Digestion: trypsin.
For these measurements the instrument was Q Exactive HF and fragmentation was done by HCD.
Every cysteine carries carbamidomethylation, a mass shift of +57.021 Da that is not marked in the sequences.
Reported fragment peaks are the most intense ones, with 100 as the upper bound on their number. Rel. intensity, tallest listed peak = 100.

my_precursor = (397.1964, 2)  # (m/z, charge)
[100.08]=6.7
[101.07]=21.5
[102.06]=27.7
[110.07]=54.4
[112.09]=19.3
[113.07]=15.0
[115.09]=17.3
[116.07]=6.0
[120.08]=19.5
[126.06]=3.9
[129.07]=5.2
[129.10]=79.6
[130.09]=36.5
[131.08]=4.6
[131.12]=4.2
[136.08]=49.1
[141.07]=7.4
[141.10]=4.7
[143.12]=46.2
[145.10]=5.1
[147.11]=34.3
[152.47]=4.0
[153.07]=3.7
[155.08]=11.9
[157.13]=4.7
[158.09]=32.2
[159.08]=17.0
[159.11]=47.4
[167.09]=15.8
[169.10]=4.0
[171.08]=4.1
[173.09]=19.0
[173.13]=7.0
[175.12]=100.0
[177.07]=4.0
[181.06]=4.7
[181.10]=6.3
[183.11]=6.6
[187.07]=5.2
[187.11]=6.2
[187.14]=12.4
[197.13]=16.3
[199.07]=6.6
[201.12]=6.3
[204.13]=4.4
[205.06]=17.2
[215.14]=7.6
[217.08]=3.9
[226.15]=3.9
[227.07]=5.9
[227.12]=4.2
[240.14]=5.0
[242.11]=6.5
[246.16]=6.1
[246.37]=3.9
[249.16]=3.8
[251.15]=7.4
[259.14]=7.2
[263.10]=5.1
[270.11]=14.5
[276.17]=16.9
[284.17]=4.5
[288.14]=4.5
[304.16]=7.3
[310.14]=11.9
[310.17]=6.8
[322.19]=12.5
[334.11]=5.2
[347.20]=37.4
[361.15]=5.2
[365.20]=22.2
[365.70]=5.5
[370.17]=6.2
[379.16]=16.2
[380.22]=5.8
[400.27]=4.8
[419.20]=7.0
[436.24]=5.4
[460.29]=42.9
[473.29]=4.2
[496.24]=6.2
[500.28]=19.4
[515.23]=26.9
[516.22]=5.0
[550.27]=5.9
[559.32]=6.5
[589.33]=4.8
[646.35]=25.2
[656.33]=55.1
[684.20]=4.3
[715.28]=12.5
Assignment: M[+15.9949]GELATR 99%
PTMs: oxidation on M1 | Theoretical neutral mass: 792.3800 Da | Intensity explained: 29% | Backbone bonds with an ion: 6 of 6 | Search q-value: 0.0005 | Measured neutral mass: 792.378 Da | Residues the ladder does not order: none
Ions assigned: {"175.12": "y1", "276.17": "y2", "347.20": "y3", "460.29": "y4", "589.33": "y5", "646.35": "y6", "205.06": "b2", "334.11": "b3", "158.09": "y1-NH3", "259.14": "y2-NH3", "141.07": "b2-CH4SO", "270.11": "b3-CH4SO", "177.07": "a2", "365.20": "parent-CH4SO^2", "102.06": "imm(E)", "112.09": "imm(R-NH3)"}